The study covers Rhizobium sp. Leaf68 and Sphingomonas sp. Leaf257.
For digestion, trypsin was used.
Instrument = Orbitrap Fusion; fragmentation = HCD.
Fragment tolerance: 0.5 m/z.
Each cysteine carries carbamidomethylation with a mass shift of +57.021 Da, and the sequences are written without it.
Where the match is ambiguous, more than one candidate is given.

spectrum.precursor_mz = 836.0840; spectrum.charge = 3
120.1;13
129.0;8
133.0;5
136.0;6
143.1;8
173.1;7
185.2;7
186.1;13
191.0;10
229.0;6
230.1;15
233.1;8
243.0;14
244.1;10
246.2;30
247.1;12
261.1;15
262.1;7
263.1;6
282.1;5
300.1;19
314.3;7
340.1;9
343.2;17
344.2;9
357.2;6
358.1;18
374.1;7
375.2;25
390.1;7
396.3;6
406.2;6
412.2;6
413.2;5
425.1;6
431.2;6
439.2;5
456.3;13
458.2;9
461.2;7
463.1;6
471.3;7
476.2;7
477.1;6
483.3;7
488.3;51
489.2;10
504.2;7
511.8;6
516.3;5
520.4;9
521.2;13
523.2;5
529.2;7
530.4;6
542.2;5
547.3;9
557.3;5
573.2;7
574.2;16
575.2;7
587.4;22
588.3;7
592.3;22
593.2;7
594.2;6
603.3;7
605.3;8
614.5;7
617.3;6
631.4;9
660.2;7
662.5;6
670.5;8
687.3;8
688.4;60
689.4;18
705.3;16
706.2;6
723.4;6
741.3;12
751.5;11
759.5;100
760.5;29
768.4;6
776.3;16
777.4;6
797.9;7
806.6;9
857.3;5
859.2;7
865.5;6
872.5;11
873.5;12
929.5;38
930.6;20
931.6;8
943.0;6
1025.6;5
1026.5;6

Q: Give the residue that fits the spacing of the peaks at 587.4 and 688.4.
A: Gap: 101.0 | Match: threonine (T) | Residue mass: 101.0

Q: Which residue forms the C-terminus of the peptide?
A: Residue: alanine (A).

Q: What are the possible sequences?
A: DGGQYALATQCIGGGQGIATVLERA [0.99]

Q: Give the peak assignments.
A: 759.5 = y7, 688.4 = y6, 488.3 = y4, 929.5 = y9, 246.2 = y2, 760.5 = y7 isotope, 375.2 = y3, 587.4 = y5, 592.3 = b6, 930.6 = y9 isotope, 358.1 = b4, 689.4 = y6 isotope, 776.3 = b8, 705.3 = b7, 230.1 = b3, 521.2 = b5, 872.5 = y8, 751.5 = y15++, 489.2 = y4 isotope, 340.1 = b4-H2O, 687.3 = b7-H2O, 588.3 = y5 isotope, 173.1 = b2, 504.2 = b5-NH3, 471.3 = y4-NH3, 593.2 = b6 isotope, 357.2 = y3-H2O, 706.2 = b7 isotope, 136.0 = immonium Y, 777.4 = b8 isotope

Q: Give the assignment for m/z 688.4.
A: It is y6 at m/z 688.4: the last 6 residues (TVLERA), charge 1+.

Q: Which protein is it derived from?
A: Thiolase family protein (HKX05_01765, A0A7Y7QRT1, Sphingomonas sanguinis), residues 354 to 378 (not unique: other genes encoding it, 4).

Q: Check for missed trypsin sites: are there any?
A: Count: 1. Location: after R24.

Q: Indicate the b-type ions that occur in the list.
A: b2, b3, b4, b5, b6, b7 and b8.